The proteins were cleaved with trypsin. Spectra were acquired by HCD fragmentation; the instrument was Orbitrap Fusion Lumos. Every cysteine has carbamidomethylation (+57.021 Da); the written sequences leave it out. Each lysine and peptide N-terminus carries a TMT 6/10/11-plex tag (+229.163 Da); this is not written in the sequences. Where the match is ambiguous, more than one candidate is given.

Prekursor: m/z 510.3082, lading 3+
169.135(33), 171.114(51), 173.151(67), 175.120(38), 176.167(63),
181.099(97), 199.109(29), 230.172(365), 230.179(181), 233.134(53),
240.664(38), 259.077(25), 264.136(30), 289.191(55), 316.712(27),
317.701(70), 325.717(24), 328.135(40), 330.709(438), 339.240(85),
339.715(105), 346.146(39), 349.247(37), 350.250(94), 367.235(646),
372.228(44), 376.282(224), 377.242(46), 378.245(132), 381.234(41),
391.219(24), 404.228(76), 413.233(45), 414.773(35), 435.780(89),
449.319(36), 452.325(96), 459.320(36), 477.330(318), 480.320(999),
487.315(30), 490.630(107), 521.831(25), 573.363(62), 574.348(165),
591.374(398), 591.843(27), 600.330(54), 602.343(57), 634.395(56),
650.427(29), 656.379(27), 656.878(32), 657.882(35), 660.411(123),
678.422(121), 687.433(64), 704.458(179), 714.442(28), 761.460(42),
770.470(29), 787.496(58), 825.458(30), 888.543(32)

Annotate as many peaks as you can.
y1 +K 376.282
y2 +T 477.330
y3 +N 591.374
y4 +L 704.458
b1 +H 367.235
b2 +L 480.320
b2^2 240.664
b3^2 +P 289.191
b4 +T 678.422
b4^2 339.715
b5 +M(+15.99) 825.458
b5^2 413.233
y2-H2O 459.320
y3-H2O 573.363
y3-NH3 574.348
y4-NH3 687.433
y5-CH4SO 787.496
y6-CH4SO 888.543
b4-H2O 660.411
b4-H2O^2 330.709
b5-CH4SO 761.460
b5-H2O^2 404.228
a1 339.240
a2 452.325
a4 650.427
int PT-CO 171.114
int PT-H2O 181.099
int PT 199.109
int PTM(+15.99)-H2O 328.135
int PTM(+15.99) 346.146
intact tag 230.172

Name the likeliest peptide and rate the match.
HLPTM(+15.99)LNTK
Match probability: 99%

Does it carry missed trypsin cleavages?
None were missed.

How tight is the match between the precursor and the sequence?
Theoretical m/z = 510.3022, thus error = +11.7 ppm.